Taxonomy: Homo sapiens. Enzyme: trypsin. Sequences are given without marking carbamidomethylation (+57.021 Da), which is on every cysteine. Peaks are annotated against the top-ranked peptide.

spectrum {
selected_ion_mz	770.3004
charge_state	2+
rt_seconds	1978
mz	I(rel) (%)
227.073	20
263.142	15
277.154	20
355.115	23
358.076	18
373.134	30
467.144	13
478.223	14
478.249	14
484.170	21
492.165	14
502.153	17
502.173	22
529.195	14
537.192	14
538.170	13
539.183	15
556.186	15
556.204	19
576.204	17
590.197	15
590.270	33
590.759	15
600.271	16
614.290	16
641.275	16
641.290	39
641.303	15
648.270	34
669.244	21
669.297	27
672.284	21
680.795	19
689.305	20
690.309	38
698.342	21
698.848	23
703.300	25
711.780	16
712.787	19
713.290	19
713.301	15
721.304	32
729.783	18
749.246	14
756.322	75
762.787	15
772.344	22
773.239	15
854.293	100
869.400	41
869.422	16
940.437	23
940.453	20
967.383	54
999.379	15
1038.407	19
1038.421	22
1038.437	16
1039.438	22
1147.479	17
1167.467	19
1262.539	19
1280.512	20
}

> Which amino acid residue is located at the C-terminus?
K = lysine.

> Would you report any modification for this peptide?
Yep: phosphorylation on S10.

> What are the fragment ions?
  576.204 y4
  854.293 y6
  967.383 y7
  1038.421 y8
  1167.467 y9
  648.270 y10²⁺
  373.134 b3
  502.173 b4
  478.223 y4-H3PO4
  641.290 y5-H3PO4
  756.322 y6-H3PO4
  869.400 y7-H3PO4
  940.437 y8-H3PO4
  484.170 b4-H2O
  556.186 b5-NH3
  721.304 precursor-H3PO4²⁺

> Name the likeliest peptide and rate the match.
EDQEALDYFS[+79.9663]DK (confidence 0.99)

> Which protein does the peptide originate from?
Bcl-2-associated transcription factor 1 (BCLAF1, Q9NYF8), residues 376 to 387.

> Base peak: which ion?
The signal at m/z 854.293 is annotated y6: the last 6 residues (DYFSDK), charge 1+.

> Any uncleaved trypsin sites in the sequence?
It has none.